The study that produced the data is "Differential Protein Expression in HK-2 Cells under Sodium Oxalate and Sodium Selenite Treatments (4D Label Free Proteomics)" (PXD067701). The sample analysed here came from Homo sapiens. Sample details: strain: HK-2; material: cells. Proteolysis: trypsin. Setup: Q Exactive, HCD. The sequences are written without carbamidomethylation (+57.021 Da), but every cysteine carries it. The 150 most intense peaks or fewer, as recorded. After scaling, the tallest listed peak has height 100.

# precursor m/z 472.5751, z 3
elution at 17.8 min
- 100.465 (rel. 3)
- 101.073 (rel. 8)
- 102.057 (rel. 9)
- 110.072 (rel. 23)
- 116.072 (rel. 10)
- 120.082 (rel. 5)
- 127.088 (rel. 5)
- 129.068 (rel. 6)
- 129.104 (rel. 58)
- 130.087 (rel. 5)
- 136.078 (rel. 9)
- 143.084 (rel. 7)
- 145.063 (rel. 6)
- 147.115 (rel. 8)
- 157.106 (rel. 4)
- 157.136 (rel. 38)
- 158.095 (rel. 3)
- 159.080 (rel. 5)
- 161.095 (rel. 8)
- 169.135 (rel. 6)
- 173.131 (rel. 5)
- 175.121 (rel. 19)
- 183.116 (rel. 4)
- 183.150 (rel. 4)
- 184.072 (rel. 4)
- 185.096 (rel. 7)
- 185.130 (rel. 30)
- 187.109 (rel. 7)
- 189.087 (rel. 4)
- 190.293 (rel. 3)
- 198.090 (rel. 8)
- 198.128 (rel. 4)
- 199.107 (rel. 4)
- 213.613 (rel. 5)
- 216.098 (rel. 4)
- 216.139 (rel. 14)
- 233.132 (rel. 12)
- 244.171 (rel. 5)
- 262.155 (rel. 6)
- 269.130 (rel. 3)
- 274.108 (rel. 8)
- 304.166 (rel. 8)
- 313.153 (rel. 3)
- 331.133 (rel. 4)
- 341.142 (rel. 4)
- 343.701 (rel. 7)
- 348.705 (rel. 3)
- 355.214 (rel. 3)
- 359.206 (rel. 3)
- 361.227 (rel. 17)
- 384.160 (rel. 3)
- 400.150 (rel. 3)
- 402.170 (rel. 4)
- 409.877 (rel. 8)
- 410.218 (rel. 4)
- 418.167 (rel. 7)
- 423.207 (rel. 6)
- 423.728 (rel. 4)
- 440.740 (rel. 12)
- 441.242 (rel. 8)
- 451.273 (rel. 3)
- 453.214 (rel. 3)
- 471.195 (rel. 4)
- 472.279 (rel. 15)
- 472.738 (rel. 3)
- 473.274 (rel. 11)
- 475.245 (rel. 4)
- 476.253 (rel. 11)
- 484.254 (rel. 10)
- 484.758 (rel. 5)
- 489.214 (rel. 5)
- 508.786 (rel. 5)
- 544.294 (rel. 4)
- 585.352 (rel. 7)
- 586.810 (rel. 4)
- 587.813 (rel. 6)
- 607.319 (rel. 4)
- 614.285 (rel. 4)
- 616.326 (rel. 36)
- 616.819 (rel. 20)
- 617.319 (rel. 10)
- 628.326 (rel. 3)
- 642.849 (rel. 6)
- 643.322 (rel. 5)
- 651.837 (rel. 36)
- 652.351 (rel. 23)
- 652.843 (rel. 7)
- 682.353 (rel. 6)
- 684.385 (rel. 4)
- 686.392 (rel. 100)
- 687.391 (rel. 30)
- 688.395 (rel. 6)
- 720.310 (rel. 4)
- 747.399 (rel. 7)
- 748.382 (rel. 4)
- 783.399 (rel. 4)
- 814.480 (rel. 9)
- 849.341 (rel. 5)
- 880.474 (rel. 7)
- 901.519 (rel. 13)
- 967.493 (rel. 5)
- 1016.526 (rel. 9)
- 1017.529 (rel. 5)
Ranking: {"STPYSPTQHLER": 0.65, "none of these": 0.35}
Neutral mass: 1414.703 Da
What each peak is: 101.073: Imm-Q; 102.057: Imm-E; 110.072: Imm-H; 136.078: Imm-Y; 158.095: y1-17; 161.095: a2; 175.121: y1; 189.087: b2; 304.166: y2; 409.877: y10^3; 440.740: y7^2; 441.242: y7^2 13C; 475.245: y8-18^2; 484.254: y8^2; 484.758: y8^2 13C; 682.353: y5; 783.399: y6; 880.474: y7; 967.493: y8